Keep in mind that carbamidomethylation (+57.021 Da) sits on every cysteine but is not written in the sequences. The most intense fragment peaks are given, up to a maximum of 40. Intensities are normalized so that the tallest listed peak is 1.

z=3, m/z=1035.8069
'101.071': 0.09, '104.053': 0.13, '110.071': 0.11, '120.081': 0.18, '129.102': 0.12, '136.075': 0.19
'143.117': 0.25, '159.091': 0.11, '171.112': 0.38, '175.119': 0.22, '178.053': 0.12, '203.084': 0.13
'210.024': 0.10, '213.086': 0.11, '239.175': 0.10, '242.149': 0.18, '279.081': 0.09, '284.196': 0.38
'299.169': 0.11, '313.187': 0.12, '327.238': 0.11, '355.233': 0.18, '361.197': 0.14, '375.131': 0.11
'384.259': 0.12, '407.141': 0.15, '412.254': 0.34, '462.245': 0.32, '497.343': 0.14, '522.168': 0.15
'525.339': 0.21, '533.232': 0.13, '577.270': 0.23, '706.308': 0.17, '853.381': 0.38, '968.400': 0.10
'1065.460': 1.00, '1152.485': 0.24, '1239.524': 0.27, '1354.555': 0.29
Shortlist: {"AVLAGIYNTTELVM[Oxidation]MQDSSPDFEDTWR": 0.50, "AVLAGIYNTTELVMM[Oxidation]QDSSPDFEDTWR": 0.50}
Localization is not certain.
Taxon: Mus musculus
Neutral mass: 3104.399 Da
Assigned peaks (top candidate):
mz,ion
101.071,imm(Q)
104.053,imm(M)
120.081,imm(F)
136.075,imm(Y)
143.117,a2
159.091,imm(W)
171.112,b2
175.119,y1
213.086,PD internal
242.149,LAG internal
279.081,M[Oxidation]M internal
284.196,b3
327.238,a4
355.233,b4
361.197,y2
375.131,MQD internal
384.259,a5
407.141,M[Oxidation]MQ internal
412.254,b5
462.245,y3
497.343,a6
522.168,M[Oxidation]MQD internal
525.339,b6
533.232,y8^2+
577.270,y4
706.308,y5
853.381,y6
968.400,y7
1065.460,y8
1152.485,y9
1239.524,y10
1354.555,y11

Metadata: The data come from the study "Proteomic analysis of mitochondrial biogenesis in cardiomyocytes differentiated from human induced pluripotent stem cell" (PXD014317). Species listed for the study: Homo sapiens and Mus musculus. The study asks which mitochondrial pathways and regulators change during differentiation and maturation of cardiomyocytes derived from human induced pluripotent stem cells. Mitochondria-enriched protein extracts from cardiomyocytes made from cardiac-fibroblast- or dermal-fibroblast-derived iPSC lines were profiled at several differentiation days (about 12 to 115), and neonatal and adult mouse hearts were profiled for comparison. Conditions of this sample: material: heart; time: adult (90 days); extract: mitochondria-enriched protein extract. Protein cleavage by trypsin. Spectra from Q Exactive.